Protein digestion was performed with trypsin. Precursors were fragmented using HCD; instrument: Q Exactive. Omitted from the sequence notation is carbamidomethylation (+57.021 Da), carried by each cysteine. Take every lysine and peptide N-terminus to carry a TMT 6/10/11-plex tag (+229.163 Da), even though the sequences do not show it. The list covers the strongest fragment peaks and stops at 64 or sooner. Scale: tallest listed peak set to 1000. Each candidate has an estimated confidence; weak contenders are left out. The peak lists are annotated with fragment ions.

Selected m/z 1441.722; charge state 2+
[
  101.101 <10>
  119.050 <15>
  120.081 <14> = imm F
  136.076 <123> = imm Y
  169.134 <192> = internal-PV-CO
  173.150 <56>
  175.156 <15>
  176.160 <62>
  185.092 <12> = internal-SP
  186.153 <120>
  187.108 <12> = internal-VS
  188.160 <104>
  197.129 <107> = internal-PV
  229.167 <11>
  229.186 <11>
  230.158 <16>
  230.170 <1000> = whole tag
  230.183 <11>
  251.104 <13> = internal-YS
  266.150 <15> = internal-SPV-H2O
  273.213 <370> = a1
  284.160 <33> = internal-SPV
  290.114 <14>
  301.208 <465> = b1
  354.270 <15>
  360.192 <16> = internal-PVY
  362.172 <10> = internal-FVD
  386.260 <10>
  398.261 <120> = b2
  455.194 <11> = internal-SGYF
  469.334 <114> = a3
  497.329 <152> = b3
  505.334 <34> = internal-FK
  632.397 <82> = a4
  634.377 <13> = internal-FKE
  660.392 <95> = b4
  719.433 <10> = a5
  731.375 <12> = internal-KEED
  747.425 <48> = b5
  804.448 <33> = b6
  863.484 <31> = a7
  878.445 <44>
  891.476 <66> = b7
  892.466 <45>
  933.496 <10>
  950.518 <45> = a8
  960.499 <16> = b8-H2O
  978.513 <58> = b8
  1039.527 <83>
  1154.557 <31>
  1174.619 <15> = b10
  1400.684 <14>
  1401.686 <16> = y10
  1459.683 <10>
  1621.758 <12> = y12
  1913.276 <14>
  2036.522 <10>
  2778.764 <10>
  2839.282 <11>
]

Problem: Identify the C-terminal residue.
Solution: That is glycine (G).

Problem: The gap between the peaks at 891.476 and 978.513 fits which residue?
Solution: Between the peaks lies a gap of 87.037, matching serine (S), for which the residue mass is 87.032.

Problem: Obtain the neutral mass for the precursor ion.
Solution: Subtract 1.00728 from the m/z and multiply the result by 2: 2881.429 Da.

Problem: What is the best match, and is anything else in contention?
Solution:
1) APVYSGSSPVSGYFVDFKEEDSG 90%

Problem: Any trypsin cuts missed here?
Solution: Missed cleavage count: 1; located after K18.

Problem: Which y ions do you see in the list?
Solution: y10 and y12.

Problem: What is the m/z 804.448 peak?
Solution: At m/z 804.448: b6, corresponding to the first 6 residues (APVYSG), charge 1+.